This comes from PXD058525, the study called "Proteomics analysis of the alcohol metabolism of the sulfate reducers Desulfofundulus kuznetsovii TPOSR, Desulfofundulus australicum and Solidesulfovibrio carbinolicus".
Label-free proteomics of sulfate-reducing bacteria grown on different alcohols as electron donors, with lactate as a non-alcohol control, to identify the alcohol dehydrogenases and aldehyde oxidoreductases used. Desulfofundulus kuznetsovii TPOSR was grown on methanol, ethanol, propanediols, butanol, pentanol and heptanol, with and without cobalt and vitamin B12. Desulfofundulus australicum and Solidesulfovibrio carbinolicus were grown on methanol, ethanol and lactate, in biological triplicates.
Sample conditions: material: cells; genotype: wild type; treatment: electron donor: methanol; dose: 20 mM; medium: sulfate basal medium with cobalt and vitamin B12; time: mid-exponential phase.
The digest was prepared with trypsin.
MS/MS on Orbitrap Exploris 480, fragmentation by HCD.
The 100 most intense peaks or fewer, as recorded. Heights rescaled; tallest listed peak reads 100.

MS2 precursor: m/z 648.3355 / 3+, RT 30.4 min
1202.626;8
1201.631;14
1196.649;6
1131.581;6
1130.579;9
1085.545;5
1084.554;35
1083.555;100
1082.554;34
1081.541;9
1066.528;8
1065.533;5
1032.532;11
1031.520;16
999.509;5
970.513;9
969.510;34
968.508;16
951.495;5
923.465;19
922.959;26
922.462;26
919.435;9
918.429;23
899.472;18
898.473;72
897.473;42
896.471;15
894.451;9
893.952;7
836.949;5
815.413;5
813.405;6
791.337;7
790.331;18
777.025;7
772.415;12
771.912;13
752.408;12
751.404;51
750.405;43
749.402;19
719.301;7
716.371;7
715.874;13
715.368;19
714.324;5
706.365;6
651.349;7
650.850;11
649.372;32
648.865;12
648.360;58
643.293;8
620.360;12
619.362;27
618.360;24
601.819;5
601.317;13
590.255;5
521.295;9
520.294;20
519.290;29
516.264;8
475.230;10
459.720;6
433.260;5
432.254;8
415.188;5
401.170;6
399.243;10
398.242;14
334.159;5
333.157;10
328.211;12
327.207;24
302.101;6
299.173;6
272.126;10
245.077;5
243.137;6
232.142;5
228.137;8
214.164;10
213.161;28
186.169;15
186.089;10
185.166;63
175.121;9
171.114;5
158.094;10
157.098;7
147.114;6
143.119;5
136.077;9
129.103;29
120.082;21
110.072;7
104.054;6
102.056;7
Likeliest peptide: VGDEIEVAVIKAEDNEGR, firm, 99%
Calculated mass: 1941.9643 Da | Mass error: +10.4 ppm | Bonds covered: 16 of 17 | Observed mass: 1941.985 Da | Residues whose order the peaks leave open: N15-E16
Peak annotations:
immonium E 102.056
a2 129.103
b2 157.098
y1-NH3 158.094
y1 175.121
y2 232.142
b3 272.126
internal GDE 302.101
b4 401.170
internal GDEI 415.188
y8^2 459.720
y4 475.230
y9^2 516.264
y5 590.255
y11^2 601.317
y11^2 M+1 601.819
b6 643.293
y12^2 650.850
y12^2 M+1 651.349
y13-H2O^2 706.365
y13^2 715.368
y13^2 M+1 715.874
y13^2 M+2 716.371
y6 719.301
y14^2 771.912
y14^2 M+1 772.415
y7 790.331
y7 M+1 791.337
b8 813.405
y16^2 893.952
b9-H2O 894.451
y8 918.429
y8 M+1 919.435
y17^2 922.462
y17^2 M+1 922.959
y17^2 M+2 923.465
y9 1031.520
y9 M+1 1032.532
y10 1130.579
y10 M+1 1131.581
y11 1201.631
y11 M+1 1202.626
Probable second peptide in the scan: VINAFMVSGVTR (2+), giving b2 213.161, b3 327.207, b4 398.242, y5 519.290, y6 618.360, y7 749.402, y8 896.471